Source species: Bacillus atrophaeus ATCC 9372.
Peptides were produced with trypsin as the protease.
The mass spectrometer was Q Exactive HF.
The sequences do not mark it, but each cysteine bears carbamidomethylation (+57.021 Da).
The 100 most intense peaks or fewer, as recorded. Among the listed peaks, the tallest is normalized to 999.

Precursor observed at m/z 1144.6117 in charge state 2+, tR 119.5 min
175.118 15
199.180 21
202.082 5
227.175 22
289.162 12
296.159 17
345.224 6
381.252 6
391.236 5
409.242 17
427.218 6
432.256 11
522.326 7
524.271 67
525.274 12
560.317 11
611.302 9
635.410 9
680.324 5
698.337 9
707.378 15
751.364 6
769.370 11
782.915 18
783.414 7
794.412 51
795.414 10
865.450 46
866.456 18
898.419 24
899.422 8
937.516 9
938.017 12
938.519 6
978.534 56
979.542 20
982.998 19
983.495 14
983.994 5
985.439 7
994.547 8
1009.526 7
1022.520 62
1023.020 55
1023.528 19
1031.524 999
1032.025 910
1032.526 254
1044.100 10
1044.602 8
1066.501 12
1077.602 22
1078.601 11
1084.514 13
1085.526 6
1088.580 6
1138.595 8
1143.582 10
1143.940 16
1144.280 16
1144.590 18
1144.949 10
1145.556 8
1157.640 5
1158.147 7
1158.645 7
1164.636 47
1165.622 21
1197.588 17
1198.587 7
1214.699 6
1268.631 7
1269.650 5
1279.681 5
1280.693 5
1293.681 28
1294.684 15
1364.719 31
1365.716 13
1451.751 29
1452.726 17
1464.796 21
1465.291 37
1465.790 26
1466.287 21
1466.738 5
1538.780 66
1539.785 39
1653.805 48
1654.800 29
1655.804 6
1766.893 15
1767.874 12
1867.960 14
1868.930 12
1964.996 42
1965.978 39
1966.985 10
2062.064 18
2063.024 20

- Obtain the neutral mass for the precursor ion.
  2287.209 Da. Working: subtract the proton mass 1.00728 from the m/z, then multiply by 2.

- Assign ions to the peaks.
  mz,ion
175.118,y1
345.224,y3
432.256,y4
560.317,y5
707.378,y6
794.412,y7
865.450,y8
978.534,y9
1077.602,y10
1164.636,y11
1293.681,y12
1364.719,y13
1451.751,y14
1538.780,y15
1653.805,y16
1766.893,y17
1964.996,y19
982.998,y19 2+
2062.064,y20
1031.524,y20 2+
227.175,b2
522.326,b5
635.410,b6
1022.520,y20-H2O 2+
199.180,a2
296.159,PPT internal
409.242,LPPT internal
427.218,PTLD internal
524.271,PPTLD internal
611.302,PPTLDS internal
525.274,PPTLD internal M+1
795.414,y7 M+1
866.456,y8 M+1
979.542,y9 M+1
983.495,y19 2+ M+1
983.994,y19 2+ M+2
1023.020,y20-H2O 2+ M+1
1023.528,y20-H2O 2+ M+2
1032.025,y20 2+ M+1
1032.526,y20 2+ M+2
1078.601,y10 M+1
1294.684,y12 M+1
1365.716,y13 M+1
1539.785,y15 M+1
1654.800,y16 M+1
1655.804,y16 M+2

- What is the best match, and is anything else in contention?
  ILPPTLDSSAESVLASFQSGLR
ID confidence: confident

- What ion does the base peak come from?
  m/z 1031.524 is y20 2+: the last 20 residues (PPTLDSSAESVLASFQSGLR), charge 2+.